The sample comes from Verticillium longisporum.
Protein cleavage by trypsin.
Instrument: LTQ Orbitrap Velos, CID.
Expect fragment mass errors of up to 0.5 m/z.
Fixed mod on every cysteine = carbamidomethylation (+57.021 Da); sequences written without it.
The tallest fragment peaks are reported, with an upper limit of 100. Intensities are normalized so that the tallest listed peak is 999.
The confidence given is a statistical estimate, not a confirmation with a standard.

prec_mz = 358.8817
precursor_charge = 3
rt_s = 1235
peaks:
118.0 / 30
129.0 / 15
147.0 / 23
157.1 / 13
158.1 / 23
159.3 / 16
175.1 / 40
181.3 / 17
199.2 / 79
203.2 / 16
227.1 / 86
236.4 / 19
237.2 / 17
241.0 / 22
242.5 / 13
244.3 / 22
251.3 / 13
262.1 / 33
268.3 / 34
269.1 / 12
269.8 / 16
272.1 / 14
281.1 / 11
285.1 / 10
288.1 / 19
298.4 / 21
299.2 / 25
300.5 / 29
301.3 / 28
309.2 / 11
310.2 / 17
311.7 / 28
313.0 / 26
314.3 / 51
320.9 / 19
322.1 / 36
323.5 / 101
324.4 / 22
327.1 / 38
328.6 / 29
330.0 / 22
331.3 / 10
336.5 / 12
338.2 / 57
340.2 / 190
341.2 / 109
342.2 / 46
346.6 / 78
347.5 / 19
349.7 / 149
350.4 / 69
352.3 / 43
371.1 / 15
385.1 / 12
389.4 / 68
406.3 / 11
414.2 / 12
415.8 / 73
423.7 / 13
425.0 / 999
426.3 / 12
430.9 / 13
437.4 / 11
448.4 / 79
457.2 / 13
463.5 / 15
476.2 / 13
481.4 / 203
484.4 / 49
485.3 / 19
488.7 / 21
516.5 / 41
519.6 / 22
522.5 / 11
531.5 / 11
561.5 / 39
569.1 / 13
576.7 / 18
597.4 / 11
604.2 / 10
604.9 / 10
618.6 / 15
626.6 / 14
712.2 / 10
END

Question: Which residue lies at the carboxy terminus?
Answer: Lysine, symbol K.

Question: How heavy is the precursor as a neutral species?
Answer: A neutral mass of 1073.623 Da follows from (m/z − 1.00728) × 3.

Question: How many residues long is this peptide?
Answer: 10 residues.

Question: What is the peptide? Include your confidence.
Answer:
- ILANSGFKPK [99%]

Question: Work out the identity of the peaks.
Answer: 147.0 = y1; 244.3 = y2; 389.4 = y7^2; 425.0 = y8^2; 481.4 = y9^2; 298.4 = b3; 323.5 = y6-18^2; 199.2 = a2; 227.1 = b2 or y2-17